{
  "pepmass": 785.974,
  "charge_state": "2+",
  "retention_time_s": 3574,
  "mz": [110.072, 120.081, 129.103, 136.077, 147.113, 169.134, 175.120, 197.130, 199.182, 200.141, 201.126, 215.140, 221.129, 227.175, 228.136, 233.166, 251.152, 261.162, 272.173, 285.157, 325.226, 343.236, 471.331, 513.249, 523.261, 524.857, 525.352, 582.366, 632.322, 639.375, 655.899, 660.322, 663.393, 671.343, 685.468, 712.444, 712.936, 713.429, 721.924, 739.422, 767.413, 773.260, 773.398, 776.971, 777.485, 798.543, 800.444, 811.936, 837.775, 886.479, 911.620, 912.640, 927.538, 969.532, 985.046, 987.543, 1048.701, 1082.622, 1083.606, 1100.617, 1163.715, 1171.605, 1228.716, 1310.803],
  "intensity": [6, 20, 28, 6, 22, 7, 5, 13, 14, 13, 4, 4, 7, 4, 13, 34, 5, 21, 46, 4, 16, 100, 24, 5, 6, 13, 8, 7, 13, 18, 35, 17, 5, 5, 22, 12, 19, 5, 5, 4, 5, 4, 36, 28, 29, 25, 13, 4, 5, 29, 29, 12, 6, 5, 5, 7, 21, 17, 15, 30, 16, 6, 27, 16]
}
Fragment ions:
147.113 → y(1) +K
343.236 → y(3) +PV
471.331 → y(4) +K
685.468 → y(6) +TL
798.543 → y(7) +L
911.620 → y(8) +L
1048.701 → y(9) +H
524.857 → y(9)(2+)
1163.715 → y(10) +D
582.366 → y(10)(2+)
1310.803 → y(11) +F
655.899 → y(11)(2+)
712.444 → y(12)(2+) +L
261.162 → b(2) +FL
523.261 → b(4) +FD
660.322 → b(5) +H
773.398 → b(6) +L
886.479 → b(7) +L
987.543 → b(8) +T
1100.617 → b(9) +L
1228.716 → b(10) +K
663.393 → b(11)(2+) +P
712.936 → b(12)(2+) +V
129.103 → y(1)-18
325.226 → y(3)-18
969.532 → b(8)-18
1082.622 → b(9)-18
233.166 → a(2)
632.322 → a(5)
776.971 → precursor-18(2+)
169.134 → internal PV-28
197.130 → internal PV
199.182 → internal LL-28
215.140 → internal LT
227.175 → internal LL
251.152 → internal HL
513.249 → internal LFDH
110.072 → immonium H
120.081 → immonium F
Matches:
#1 FLFDHLLTLKPVK: 99%
Mods: none; Molecular formula: C78H123N17O17; Monoisotopic mass: 1569.9283 Da; Explained intensity: 75%; Source protein: Eukaryotic translation initiation factor 3 subunit M (EIF3M, Q7L2H7); Species: Homo sapiens; Neutral mass: 1569.933 Da

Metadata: Organism of origin: Homo sapiens. Ion dissociation was performed by HCD.